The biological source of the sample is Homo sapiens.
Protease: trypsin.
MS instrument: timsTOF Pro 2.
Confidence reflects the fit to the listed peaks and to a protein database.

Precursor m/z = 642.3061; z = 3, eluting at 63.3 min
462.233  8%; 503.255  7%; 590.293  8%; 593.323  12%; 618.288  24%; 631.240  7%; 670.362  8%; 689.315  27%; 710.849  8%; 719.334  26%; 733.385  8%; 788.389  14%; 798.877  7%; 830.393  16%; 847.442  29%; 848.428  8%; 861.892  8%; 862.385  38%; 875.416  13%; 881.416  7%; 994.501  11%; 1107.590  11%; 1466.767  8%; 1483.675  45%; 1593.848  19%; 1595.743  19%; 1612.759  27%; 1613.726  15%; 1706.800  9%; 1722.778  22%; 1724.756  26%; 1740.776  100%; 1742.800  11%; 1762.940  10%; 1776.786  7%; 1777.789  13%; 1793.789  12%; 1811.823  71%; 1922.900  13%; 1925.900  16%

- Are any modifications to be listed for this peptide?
  Yes, as follows: oxidation on M6.

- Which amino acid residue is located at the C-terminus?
  Lysine (K).

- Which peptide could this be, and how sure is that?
  LAQENM(+15.99)DLFKEQWEK, 0.99

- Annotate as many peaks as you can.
  462.23 y3
590.29 y4
719.33 y5
830.39 y6-17
847.44 y6
861.89 y13-18^2+
862.39 y13-17^2+
994.50 y7
1107.59 y8
1483.68 y11
1612.76 y12
1722.78 y13-18
1740.78 y13
1793.79 y14-18
1811.82 y14

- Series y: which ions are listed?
  y3, y4, y5, y6, y7, y8, y11, y12, y13 and y14.